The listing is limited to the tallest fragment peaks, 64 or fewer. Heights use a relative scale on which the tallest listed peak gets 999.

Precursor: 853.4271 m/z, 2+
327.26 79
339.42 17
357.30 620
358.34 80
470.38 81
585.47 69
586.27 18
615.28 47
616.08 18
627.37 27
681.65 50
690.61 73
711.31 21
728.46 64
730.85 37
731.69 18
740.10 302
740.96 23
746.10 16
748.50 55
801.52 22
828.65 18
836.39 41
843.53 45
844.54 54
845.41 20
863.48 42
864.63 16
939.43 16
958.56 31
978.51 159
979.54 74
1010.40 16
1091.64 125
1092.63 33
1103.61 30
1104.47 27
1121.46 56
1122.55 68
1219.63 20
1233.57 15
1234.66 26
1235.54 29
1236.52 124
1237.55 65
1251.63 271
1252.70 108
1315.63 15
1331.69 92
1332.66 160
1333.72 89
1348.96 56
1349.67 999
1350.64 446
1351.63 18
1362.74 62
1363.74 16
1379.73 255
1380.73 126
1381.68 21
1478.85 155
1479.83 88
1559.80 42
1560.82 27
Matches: {"NIVQC[+57.0215]LDDYDIPLK": "very strong"}
Chemical formula: C75H120N18O25S; Error: +0.2 ppm; Matched intensity: 90%; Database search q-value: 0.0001; Measured neutral mass: 1704.840 Da; Stretches of unproven order: N1-I2, P12-L13
Peak labels: 327.26 (b3); 357.30 (y3); 358.34 (y3 isotope); 470.38 (y4); 585.47 (y5); 615.28 (b5); 616.08 (b5 isotope); 690.61 (y11++); 711.31 (b6-NH3); 728.46 (b6); 740.10 (y12++); 748.50 (y6); 843.53 (b7); 844.54 (precursor-H2O++); 863.48 (y7); 864.63 (y7 isotope); 958.56 (b8); 978.51 (y8); 979.54 (y8 isotope); 1091.64 (y9); 1092.63 (y9 isotope); 1103.61 (b9-H2O); 1121.46 (b9); 1219.63 (b10-NH3); 1234.66 (y10-NH3); 1236.52 (b10); 1237.55 (b10 isotope); 1251.63 (y10); 1252.70 (y10 isotope); 1331.69 (b11-H2O); 1332.66 (b11-NH3); 1333.72 (b11-NH3 isotope); 1349.67 (b11); 1350.64 (b11 isotope); 1362.74 (y11-NH3); 1363.74 (y11-NH3 isotope); 1379.73 (y11); 1380.73 (y11 isotope); 1478.85 (y12); 1479.83 (y12 isotope); 1559.80 (b13); 1560.82 (b13 isotope)

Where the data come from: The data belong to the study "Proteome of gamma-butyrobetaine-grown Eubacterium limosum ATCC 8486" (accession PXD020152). The origin of the sample is Eubacterium limosum. Sample details: strain: ATCC 8486; genome: CP019962.1; material: cells; treatment: gamma-butyrobetaine as growth substrate; dose: 50 mM; medium: defined anaerobic low salt medium. Proteins were digested with trypsin. Instrument | Orbitrap Fusion. Fragment tolerance: 0.5 m/z.